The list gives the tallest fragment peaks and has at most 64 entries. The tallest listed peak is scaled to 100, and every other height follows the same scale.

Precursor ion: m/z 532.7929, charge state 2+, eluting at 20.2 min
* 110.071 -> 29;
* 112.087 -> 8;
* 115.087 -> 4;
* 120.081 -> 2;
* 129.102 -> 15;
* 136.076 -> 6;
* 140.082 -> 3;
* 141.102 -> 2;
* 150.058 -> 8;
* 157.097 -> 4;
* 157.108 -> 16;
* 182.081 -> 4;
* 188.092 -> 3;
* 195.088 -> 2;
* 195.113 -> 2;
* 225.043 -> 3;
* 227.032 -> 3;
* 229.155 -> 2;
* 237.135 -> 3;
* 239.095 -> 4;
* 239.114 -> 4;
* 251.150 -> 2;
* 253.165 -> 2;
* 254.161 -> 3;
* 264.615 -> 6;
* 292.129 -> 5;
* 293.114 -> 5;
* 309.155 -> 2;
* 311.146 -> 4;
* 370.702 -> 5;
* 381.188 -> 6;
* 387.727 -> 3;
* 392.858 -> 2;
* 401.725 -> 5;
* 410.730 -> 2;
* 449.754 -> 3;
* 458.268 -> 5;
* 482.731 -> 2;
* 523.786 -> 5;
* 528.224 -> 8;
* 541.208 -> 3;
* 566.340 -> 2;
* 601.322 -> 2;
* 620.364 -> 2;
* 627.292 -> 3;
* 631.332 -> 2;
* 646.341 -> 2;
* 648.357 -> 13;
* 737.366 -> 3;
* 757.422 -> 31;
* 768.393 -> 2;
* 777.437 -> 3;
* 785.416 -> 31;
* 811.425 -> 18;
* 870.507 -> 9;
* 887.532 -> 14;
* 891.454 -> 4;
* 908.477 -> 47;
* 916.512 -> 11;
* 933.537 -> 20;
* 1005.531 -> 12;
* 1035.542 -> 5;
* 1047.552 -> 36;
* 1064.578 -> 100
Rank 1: RPPTRGHLM (firm)
Modifications: none; Formula: C45H77N17O11S; Theoretical neutral mass: 1063.5709 Da; Precursor mass error: +0.3 ppm; Share of listed intensity explained: 49%; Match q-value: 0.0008
What each peak is:
* 110.071 -> 29 "immonium H";
* 112.087 -> 8 "immonium R-NH3";
* 115.087 -> 4 "?";
* 120.081 -> 2 "?";
* 129.102 -> 15 "?";
* 136.076 -> 6 "?";
* 140.082 -> 3 "?";
* 141.102 -> 2 "?";
* 150.058 -> 8 "y1";
* 157.097 -> 4 "?";
* 157.108 -> 16 "?";
* 182.081 -> 4 "?";
* 188.092 -> 3 "?";
* 195.088 -> 2 "?";
* 195.113 -> 2 "?";
* 225.043 -> 3 "?";
* 227.032 -> 3 "?";
* 229.155 -> 2 "?";
* 237.135 -> 3 "b2-NH3";
* 239.095 -> 4 "?";
* 239.114 -> 4 "?";
* 251.150 -> 2 "?";
* 253.165 -> 2 "?";
* 254.161 -> 3 "b2";
* 264.615 -> 6 "?";
* 292.129 -> 5 "?";
* 293.114 -> 5 "?";
* 309.155 -> 2 "?";
* 311.146 -> 4 "?";
* 370.702 -> 5 "?";
* 381.188 -> 6 "?";
* 387.727 -> 3 "?";
* 392.858 -> 2 "?";
* 401.725 -> 5 "b7^2+";
* 410.730 -> 2 "?";
* 449.754 -> 3 "b8-NH3^2+";
* 458.268 -> 5 "b8^2+";
* 482.731 -> 2 "?";
* 523.786 -> 5 "prec-H2O^2+";
* 528.224 -> 8 "?";
* 541.208 -> 3 "?";
* 566.340 -> 2 "?";
* 601.322 -> 2 "?";
* 620.364 -> 2 "?";
* 627.292 -> 3 "?";
* 631.332 -> 2 "?";
* 646.341 -> 2 "int. PPTRGH";
* 648.357 -> 13 "b6-NH3";
* 737.366 -> 3 "?";
* 757.422 -> 31 "?";
* 768.393 -> 2 "?";
* 777.437 -> 3 "?";
* 785.416 -> 31 "b7-NH3";
* 811.425 -> 18 "y7";
* 870.507 -> 9 "?";
* 887.532 -> 14 "?";
* 891.454 -> 4 "y8-NH3";
* 908.477 -> 47 "y8";
* 916.512 -> 11 "?";
* 933.537 -> 20 "?";
* 1005.531 -> 12 "?";
* 1035.542 -> 5 "?";
* 1047.552 -> 36 "?";
* 1064.578 -> 100 "prec"

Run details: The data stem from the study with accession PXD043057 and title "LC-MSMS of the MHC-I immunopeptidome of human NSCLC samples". This sample is of Homo sapiens origin. Prep note: protease digestion skipped. The instrument in this experiment was orbitrap.